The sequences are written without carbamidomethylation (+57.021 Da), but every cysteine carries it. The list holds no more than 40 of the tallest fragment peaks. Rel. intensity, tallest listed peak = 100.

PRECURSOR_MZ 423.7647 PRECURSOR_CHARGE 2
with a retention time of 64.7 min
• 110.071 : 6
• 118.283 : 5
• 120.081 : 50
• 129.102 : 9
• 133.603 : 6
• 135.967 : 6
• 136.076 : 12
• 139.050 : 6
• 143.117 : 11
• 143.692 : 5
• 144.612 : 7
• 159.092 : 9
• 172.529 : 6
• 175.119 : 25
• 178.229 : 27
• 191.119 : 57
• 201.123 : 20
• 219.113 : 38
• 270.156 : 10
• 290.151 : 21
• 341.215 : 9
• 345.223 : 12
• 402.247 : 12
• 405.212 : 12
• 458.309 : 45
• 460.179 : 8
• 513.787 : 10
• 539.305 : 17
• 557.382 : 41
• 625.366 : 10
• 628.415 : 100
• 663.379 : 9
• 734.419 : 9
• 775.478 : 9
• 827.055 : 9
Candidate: AFAVIGIR [99%]
Modified residues: none; Precursor error: +3.0 ppm; Bond coverage: 6 of 7; Neutral mass: 845.515 Da; Peptide ends: one end was not made by the enzyme
Assignments: 120.081 = Imm-F | 175.119 = y1+ | 191.119 = a2+ | 219.113 = b2+ | 290.151 = b3+ | 345.223 = y3+ | 458.309 = y4+ | 557.382 = y5+ | 628.415 = y6+ | 775.478 = y7+

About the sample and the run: The proteins had been digested by trypsin. For these measurements the instrument was Orbitrap Fusion Lumos and fragmentation was done by HCD.